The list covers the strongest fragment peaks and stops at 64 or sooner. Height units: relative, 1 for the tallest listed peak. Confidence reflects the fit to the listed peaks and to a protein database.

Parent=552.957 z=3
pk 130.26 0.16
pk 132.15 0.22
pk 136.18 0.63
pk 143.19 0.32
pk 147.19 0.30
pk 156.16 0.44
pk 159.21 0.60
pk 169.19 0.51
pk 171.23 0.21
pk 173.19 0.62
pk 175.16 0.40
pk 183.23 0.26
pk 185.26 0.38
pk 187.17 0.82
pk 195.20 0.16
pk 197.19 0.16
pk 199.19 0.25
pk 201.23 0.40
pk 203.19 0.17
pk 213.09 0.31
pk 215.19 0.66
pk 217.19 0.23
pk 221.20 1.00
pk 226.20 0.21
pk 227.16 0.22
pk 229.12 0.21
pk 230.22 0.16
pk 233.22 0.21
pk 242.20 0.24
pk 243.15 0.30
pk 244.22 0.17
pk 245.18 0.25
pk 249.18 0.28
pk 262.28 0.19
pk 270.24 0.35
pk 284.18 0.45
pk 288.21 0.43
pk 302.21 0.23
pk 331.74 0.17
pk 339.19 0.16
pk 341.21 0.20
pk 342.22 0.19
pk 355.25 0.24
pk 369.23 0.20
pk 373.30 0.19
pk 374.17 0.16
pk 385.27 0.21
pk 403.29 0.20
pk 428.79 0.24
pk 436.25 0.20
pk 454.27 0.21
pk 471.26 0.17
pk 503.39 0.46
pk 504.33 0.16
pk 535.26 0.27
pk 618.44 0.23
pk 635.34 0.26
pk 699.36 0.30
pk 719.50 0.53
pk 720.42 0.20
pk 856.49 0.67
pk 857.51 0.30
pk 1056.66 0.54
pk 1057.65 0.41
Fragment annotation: [(175.16, "y1"), (262.28, "y2"), (503.39, "y4"), (618.44, "y5"), (719.50, "y6"), (856.49, "y7"), (428.79, "y7^2"), (1056.66, "y9"), (215.19, "b2"), (302.21, "b3"), (245.18, "y2-NH3"), (197.19, "b2-H2O"), (284.18, "b3-H2O"), (187.17, "a2"), (373.30, "y3-NH3 or a4"), (504.33, "y4 isotope"), (720.42, "y6 isotope"), (857.51, "y7 isotope"), (1057.65, "y9 isotope")]
Candidates, best first: {"VDSVTVSLHTDLQSR": "99%"}
Modifications: none
Elemental formula: C69H117N21O26
Explained intensity: 35%
Cleavages seen: 9 of 14
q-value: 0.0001

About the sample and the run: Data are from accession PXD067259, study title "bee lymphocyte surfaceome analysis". The sample derives from Apis mellifera. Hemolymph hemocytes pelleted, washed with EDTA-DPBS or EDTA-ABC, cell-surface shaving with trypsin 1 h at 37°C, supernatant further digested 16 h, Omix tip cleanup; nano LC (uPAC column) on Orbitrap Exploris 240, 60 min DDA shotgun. Proteins were digested with trypsin. Setup: Orbitrap Exploris 240, HCD. Low-resolution MS/MS; allow 0.5 m/z on fragment masses.